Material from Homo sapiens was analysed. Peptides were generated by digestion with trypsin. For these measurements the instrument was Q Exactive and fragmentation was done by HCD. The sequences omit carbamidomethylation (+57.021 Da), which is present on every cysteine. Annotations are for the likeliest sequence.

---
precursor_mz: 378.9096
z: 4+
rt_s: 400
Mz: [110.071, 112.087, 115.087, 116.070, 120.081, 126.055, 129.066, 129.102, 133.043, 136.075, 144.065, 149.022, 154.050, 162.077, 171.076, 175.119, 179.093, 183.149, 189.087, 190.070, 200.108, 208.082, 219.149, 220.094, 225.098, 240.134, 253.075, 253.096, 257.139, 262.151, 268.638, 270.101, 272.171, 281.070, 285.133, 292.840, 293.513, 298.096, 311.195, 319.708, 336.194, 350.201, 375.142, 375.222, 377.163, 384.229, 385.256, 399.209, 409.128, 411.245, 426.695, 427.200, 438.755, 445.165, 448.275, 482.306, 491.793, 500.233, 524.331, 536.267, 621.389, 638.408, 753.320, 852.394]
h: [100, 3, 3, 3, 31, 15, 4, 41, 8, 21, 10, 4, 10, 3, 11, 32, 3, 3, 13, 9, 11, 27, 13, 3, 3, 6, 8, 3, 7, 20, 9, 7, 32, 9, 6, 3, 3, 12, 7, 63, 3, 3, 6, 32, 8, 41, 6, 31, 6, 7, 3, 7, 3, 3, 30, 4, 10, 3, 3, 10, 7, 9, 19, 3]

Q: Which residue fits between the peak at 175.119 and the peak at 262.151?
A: With a residue mass of 87.032, serine (S) matches the gap of 87.032.

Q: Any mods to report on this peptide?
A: Modifications to report: none.

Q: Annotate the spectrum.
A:
immonium H: 110.071
y1: 175.119
y3: 399.209
immonium F: 120.081
y2: 262.151
y6: 753.320
a2: 189.087
y3²⁺: 200.108
y4: 536.267
y4²⁺: 268.638
y6²⁺: 377.163
immonium C(cam): 133.043
y8²⁺: 500.233
y7²⁺: 426.695
immonium R-NH3: 112.087
int(CHF): 445.165
y7: 852.394

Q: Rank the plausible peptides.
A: SECHFVGCHHSR (0.99)

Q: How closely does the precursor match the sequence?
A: Expected m/z 378.9109; deviation -3.5 ppm.

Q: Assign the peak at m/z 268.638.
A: m/z 268.638 is due to y4²⁺, that is, the last 4 residues (HHSR), charge 2+.